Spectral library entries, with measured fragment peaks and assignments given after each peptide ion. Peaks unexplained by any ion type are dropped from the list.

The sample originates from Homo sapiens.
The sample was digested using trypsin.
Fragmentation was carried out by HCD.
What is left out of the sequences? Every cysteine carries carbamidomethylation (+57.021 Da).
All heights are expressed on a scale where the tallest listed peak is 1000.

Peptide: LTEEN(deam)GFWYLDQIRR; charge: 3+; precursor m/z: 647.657
<pre>
1. 101.071=118 [immonium Q]
2. 102.055=399 [immonium E]
3. 120.081=805 [immonium F]
4. 136.076=670 [immonium Y]
5. 159.091=488 [immonium W]
6. 175.119=720 [y1+]
7. 187.144=685 [a2+]
8. 197.128=402 [b2-H2O+]
9. 203.102=228 [int TE-CO]
10. 213.087=193 [int TE-H2O]
11. 215.139=376 [b2+]
12. 217.082=92 [int EN(deam)-CO]
13. 231.096=228 [int TE]
14. 245.075=93 [int EN(deam)]
15. 286.685=207 [y4++]
16. 482.272=103 [y7++]
17. 555.341=112 [y4-NH3+]
18. 572.361=434 [y4+]
19. 575.311=219 [y8++]
20. 575.810=234 [y8++ isotope]
21. 670.361=194 [y5-NH3+]
22. 677.356=1000 [y10++]
23. 734.869=301 [y11++]
24. 735.368=321 [y11++ isotope]
25. 783.453=179 [y6-NH3+]
26. 790.879=122 [y12-NH3++]
27. 799.391=439 [y12++]
28. 854.904=230 [y13-H2O++]
29. 863.911=533 [y13++]
30. 914.434=421 [y14++]
31. 946.506=238 [y7-NH3+]
32. 1132.591=176 [y8-NH3+]
</pre>
P(correct): 0.99

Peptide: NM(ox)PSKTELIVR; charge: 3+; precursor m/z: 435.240
<pre>
1. 102.055=257 [immonium E]
2. 112.087=145 [immonium R-NH3]
3. 158.093=108 [y1-NH3+]
4. 175.119=1000 [y1+]
5. 245.059=84 [b2-NH3+]
6. 262.085=232 [b2+]
7. 274.187=247 [y2+]
8. 387.272=250 [y3+]
9. 429.566=92 [parent-NH3+++]
10. 429.772=95 [y7++]
11. 473.290=89 [y8++]
12. 500.355=248 [y4+]
13. 521.815=417 [y9++]
14. 629.400=118 [y5+]
15. 730.446=301 [y6+]
16. 858.535=96 [y7+]
17. 945.572=160 [y8+]
</pre>
P(correct): 0.99